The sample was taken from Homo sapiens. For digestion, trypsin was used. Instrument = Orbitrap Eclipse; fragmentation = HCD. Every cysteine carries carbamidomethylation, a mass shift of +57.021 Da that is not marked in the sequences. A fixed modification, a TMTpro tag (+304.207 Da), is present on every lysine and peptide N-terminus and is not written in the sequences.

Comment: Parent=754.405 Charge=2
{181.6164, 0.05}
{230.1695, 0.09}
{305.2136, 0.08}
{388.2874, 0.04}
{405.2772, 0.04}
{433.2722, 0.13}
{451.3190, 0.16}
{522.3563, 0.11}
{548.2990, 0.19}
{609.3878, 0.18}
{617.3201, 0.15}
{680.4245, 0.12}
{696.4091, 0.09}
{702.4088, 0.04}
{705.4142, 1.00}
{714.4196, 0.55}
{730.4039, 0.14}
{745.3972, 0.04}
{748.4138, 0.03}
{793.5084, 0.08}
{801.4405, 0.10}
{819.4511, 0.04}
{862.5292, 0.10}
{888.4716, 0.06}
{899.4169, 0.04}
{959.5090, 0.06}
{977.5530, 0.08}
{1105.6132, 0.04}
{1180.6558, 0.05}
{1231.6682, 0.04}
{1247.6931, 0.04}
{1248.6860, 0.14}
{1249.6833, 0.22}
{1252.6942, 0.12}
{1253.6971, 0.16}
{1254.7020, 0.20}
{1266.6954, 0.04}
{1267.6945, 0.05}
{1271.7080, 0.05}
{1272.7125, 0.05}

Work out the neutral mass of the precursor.
Subtract 1.00728 from the m/z and multiply the result by 2: 1506.795 Da.

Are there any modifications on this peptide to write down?
Yes, as follows: phosphorylation on S3.

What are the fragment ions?
705.4142 prec-98^2+; 548.2990 b2; 609.3878 y3; 451.3190 y1; 617.3201 b3-98; 730.4039 b4-98; 433.2722 b1; 680.4245 y4; 522.3563 y2; 862.5292 y6-98; 801.4405 b5-98; 305.2136 tag ion; 793.5084 y5; 977.5530 y7-98; 959.5090 b7-98; 888.4716 b6-98; 745.3972 prec-18^2+; 405.2772 a1; 899.4169 b5

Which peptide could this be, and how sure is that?
QDS[Phospho]LASAK
Estimated probability: 99%

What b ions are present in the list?
b1, b2 and b5.

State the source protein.
Sorting nexin-33 (SNX33, Q8WV41), residues 167 to 174.

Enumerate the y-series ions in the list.
y1, y2, y3, y4 and y5.

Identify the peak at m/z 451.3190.
m/z 451.3190, ion y1, the last residue (K), charge 1+.